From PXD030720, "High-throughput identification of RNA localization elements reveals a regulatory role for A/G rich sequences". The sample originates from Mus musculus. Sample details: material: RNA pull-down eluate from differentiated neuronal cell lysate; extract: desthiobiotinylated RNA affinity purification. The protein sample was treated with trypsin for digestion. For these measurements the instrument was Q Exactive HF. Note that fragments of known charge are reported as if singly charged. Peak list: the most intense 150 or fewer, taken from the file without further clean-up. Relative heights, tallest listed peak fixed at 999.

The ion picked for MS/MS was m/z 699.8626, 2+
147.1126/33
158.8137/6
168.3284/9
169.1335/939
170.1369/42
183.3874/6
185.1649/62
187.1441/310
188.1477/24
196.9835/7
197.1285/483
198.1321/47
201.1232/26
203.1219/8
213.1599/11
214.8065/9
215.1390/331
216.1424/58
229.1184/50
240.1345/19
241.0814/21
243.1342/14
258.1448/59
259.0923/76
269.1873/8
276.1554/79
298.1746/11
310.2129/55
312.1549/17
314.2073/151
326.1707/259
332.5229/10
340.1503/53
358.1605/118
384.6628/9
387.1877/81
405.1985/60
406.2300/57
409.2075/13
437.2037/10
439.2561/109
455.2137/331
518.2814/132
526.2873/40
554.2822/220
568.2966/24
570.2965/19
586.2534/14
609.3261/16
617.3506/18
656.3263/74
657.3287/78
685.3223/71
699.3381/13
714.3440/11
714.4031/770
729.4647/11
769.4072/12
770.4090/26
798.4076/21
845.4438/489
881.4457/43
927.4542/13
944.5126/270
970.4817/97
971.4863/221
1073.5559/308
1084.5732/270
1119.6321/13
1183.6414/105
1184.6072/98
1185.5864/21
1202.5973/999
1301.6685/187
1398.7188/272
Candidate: PVEEVMPVLEEK [99%]
Elemental formula: C62H103N13O21S
Error: -0.4 ppm
Source protein: Staphylococcal nuclease domain-containing protein 1 (Snd1, Q78PY7)
Location: 665-676
Protein's organism: Mus musculus
Labelled peaks:
| m/z | ion |
|---|---|
| 1202.5973 | y10 |
| 169.1335 | a2 |
| 714.4031 | y6 |
| 845.4438 | y7 |
| 197.1285 | b2 |
| 455.2137 | b4 |
| 215.1390 | int(LE-CO) |
| 1073.5559 | y9 |
| 1398.7188 | precursor |
| 944.5126 | y8 |
| 326.1707 | b3 |
| 554.2822 | b5 |
| 1301.6685 | y11 |
| 518.2814 | y4 |
| 358.1605 | int(VEE) |
| 439.2561 | int(PVLE) |
| 387.1877 | y3-H2O |
| 276.1554 | y2 |
| 657.3287 | a6 |
| 259.0923 | int(EE) |
| 685.3223 | b6 |
| 185.1649 | int(VL-CO) |
| 405.1985 | y3 |
| 258.1448 | y2-H2O |
| 216.1424 | int(LE-CO) 13C |
| 310.2129 | int(PVL) |
| 340.1503 | int(VEE-H2O) |
| 229.1184 | int(VE) |
| 198.1321 | b2 13C |
| 881.4457 | b8 |
| 170.1369 | a2 13C |
| 526.2873 | a5 |
| 147.1126 | y1 |
| 201.1232 | int(VE-CO) |
| 568.2966 | int(PVLEE) |
| 241.0814 | int(EE-H2O) |
| 617.3506 | y5 |
| 243.1342 | int(LE) |
| 213.1599 | int(VL) |
| 298.1746 | a3 |
| 437.2037 | b4-H2O |